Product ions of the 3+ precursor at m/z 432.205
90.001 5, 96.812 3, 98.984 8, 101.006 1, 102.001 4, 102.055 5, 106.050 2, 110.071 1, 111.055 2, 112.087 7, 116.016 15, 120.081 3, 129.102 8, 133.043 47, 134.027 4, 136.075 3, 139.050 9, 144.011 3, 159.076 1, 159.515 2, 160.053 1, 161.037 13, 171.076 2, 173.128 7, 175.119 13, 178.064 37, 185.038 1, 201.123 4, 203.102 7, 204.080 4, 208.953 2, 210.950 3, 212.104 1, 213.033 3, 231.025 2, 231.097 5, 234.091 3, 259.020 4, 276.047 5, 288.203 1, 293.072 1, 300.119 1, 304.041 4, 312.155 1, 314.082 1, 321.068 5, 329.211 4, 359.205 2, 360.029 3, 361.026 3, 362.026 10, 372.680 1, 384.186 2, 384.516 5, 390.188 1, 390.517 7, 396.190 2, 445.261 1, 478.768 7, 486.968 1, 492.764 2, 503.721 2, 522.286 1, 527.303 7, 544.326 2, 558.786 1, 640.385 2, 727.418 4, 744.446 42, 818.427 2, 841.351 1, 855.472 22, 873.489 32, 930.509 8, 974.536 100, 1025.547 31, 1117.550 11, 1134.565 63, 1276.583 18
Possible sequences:
* C[Carbamidomethyl]C[Carbamidomethyl]TESLVNRR (prob. 0.99)
Modifications: carbamidomethylation on C1 and carbamidomethylation on C2
Elemental formula: C49H87N19O18S2
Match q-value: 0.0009
Assignments: 974.54 [y(8)]; 1134.57 [y(9)]; 133.04 [a(1)]; 744.45 [y(6)]; 873.49 [y(7)]; 855.47 [y(7)-H2O]; 175.12 [y(1)]; 1117.55 [y(9)-NH3]; 173.13 [int. SL-CO]; 203.10 [int. TE-CO]; 112.09 [immonium R-NH3]; 527.30 [y(4)-NH3]; 478.77 [y(8)-H2O²⁺]; 231.10 [int. TE]; 321.07 [b(2)]; 102.06 [immonium E]; 727.42 [y(6)-NH3]; 201.12 [int. SL]; 329.21 [y(5)²⁺]; 640.39 [y(5)-NH3]; 544.33 [y(4)]; 293.07 [a(2)]; 558.79 [y(9)-H2O²⁺]; 445.26 [y(3)]

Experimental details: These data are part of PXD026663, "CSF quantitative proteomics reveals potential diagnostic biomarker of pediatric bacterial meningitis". Organism(s): Homo sapiens. Sample conditions: material: cerebrospinal fluid. Proteins were proteolysed with trypsin. Instrument of acquisition: Q Exactive. Fragments with a clear isotope pattern were recalculated as singly charged ions.